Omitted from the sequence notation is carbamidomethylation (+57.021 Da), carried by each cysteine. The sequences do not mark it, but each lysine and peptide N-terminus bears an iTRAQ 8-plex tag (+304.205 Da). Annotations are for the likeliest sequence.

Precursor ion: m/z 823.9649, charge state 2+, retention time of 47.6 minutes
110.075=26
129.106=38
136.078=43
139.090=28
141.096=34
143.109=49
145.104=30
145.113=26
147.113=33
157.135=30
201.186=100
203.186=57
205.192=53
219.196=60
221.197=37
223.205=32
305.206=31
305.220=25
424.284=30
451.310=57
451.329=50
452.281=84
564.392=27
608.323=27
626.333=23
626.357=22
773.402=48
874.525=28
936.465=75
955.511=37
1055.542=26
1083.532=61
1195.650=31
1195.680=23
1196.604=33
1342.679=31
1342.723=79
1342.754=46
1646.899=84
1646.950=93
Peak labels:
451.310 y1+ +K
564.392 y2+ +L
874.525 y4+ +YF
1195.680 y7+ +SSF
452.281 b1+ +F
626.333 b3+ +SS
773.402 b4+ +F
936.465 b5+ +Y
1083.532 b6+ +F
1196.604 b7+ +L
608.323 b3-H2O+
424.284 a1+
1055.542 a6+
136.078 imm(Y)
305.206 cleaved tag
Match: FSSFYFLK
Estimated probability: 99%
Mods: only the fixed ones
Molecular formula: C68[13C]14H119N15[15N]2O18
Backbone bonds with an ion: 6 of 7
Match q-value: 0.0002
From protein: Scavenger receptor cysteine-rich domain-containing protein DMBT1 (DMBT1, A0ABI7X740)

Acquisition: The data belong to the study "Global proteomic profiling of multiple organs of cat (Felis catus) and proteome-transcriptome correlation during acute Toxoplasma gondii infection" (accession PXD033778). In terms of species, the sample is from Felis catus. The sample: time: 7 days post-infection. The digest was prepared with trypsin. For these measurements the instrument was TripleTOF 5600.